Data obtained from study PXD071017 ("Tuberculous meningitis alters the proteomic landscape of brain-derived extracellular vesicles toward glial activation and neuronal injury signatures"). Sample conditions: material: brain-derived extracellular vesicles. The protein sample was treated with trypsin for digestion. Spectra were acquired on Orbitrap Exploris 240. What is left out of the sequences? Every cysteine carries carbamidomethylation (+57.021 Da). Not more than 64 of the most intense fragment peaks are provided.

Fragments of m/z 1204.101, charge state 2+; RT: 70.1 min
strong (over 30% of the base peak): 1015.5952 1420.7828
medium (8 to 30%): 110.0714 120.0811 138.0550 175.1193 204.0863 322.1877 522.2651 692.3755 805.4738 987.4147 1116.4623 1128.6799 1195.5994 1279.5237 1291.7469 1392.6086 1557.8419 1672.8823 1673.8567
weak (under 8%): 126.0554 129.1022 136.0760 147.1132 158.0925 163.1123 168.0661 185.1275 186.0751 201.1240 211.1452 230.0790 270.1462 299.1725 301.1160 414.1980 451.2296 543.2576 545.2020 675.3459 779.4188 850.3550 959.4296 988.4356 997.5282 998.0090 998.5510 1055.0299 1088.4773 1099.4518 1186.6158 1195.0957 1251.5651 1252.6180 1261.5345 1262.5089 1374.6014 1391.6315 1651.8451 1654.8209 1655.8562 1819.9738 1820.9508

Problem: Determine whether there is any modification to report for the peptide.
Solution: Yes, the following: deamidation on N8.

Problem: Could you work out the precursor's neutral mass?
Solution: By the relation M = (m/z − 1.00728) × 2, M is 2406.187 Da.

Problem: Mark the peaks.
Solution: 110.0714 -> imm. H; 120.0811 -> imm. F; 136.0760 -> imm. Y; 158.0925 -> y1-NH3; 175.1193 -> y1; 185.1275 -> b2; 211.1452 -> internal LP; 230.0790 -> internal ND; 299.1725 -> b3; 301.1160 -> internal AND; 322.1877 -> y2; 414.1980 -> b4; 451.2296 -> y3; 522.2651 -> y4; 543.2576 -> internal HEYL; 545.2020 -> internal N(deam)HEY; 675.3459 -> y6-NH3; 692.3755 -> y6; 779.4188 -> y13²⁺; 850.3550 -> b8; 959.4296 -> a9; 987.4147 -> b9; 1015.5952 -> y9; 1055.0299 -> y18²⁺; 1116.4623 -> b10; 1128.6799 -> y10; 1195.0957 -> p-H2O²⁺; 1195.5994 -> p-NH3²⁺; 1262.5089 -> b11-NH3; 1279.5237 -> b11; 1291.7469 -> y11; 1374.6014 -> b12-H2O; 1392.6086 -> b12; 1420.7828 -> y12; 1557.8419 -> y13; 1655.8562 -> y14-NH3; 1672.8823 -> y14

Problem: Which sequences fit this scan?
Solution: IANDSSFN(deam)HEYLPILGLAEFR
Confidence: 99%
Not ruled out: none close

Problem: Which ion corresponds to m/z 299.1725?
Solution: m/z 299.1725 corresponds to b3, i.e. the first 3 residues (IAN), charge 1+.

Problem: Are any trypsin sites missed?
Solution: None were missed.

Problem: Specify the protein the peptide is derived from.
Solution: Aspartate aminotransferase (GOT1, A0A5F9D445), residues 62 to 82.